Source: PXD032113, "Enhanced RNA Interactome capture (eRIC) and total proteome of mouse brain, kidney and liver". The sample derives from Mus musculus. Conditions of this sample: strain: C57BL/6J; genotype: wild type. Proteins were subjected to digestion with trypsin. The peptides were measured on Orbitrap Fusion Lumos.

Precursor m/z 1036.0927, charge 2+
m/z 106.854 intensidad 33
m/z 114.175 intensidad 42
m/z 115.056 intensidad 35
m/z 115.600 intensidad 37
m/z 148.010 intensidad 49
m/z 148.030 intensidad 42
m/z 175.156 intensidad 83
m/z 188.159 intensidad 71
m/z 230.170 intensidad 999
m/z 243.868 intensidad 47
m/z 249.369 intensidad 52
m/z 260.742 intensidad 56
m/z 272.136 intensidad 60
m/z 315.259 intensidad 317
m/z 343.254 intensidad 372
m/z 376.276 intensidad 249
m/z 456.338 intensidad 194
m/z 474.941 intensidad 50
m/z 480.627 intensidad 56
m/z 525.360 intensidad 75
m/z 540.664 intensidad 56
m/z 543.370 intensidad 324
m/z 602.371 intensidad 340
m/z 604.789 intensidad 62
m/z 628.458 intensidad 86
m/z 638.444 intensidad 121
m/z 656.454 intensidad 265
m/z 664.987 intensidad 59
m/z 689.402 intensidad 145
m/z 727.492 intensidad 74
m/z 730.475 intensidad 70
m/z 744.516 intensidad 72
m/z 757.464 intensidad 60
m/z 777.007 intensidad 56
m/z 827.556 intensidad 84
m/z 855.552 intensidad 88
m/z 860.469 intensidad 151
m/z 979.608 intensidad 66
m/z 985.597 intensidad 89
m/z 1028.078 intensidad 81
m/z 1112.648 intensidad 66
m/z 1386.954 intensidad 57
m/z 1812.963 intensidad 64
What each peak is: 376.276 y1, 602.371 y3, 689.402 y4, 860.469 y6, 343.254 b1, 456.338 b2, 543.370 b3, 656.454 b4, 727.492 b5, 855.552 b6, 1112.648 b8, 525.360 b3-18, 638.444 b4-18, 315.259 a1, 628.458 a4, 827.556 a6, 230.170 tag ion
Call: [TMT6plex]-ILSLAQEQVGNSPEK[TMT6plex]
Match probability: 99%
Could also be: none
Modified residues: a TMT 6/10/11-plex tag on the N-terminus and a TMT 6/10/11-plex tag on K15
Theoretical neutral mass: 2070.1727 Da
Error: -0.9 ppm
Explained intensity: 72%
Measured neutral mass: 2070.171 Da
Order not fixed by the main ion series: E7-Q8, G10-N11, P13-E14